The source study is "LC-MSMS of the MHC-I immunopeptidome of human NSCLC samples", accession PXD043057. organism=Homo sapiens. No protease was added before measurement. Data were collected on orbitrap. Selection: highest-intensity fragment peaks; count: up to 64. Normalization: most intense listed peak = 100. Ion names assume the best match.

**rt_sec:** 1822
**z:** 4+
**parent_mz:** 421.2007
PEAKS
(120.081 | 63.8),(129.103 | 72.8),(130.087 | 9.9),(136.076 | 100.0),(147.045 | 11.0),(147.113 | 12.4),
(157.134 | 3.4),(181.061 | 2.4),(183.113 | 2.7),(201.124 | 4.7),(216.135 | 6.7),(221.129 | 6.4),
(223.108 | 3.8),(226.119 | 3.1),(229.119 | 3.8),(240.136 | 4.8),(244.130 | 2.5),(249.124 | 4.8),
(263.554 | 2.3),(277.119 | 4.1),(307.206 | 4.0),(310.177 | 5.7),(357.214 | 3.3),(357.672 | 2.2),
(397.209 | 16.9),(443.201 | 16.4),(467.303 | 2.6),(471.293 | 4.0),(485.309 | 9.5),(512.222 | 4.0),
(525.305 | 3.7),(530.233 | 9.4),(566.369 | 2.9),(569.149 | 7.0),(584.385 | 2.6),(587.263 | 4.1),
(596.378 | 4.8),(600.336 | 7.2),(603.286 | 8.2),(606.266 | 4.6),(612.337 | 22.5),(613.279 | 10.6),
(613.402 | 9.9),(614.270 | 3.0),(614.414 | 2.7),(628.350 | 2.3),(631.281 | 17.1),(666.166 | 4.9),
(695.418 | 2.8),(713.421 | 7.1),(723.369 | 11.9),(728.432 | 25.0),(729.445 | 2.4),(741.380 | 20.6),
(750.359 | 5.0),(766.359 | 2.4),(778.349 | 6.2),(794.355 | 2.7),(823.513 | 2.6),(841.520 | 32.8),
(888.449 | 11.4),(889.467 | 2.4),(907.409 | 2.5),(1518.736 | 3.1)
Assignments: 120.081 imm. F | 129.103 y1-H2O | 130.087 y1-NH3 | 136.076 imm. Y | 147.113 y1 | 216.135 internal SK | 221.129 internal TF-CO | 249.124 internal TF | 277.119 internal FE | 310.177 y2 | 397.209 y3 | 443.201 internal NRGD | 525.305 y4 | 606.266 b5 | 612.337 y5 | 723.369 y6-H2O | 741.380 y6 | 888.449 y7 | 1518.736 y13
Leading candidate: YNRGDSTFESKSYK, almost certain
Formula: C73H108N20O26 | Matched intensity: 60% | Protein match: Fibrinogen alpha chain (FGA, P02671) | Protein positions: 589-602 | Protein's organism: Homo sapiens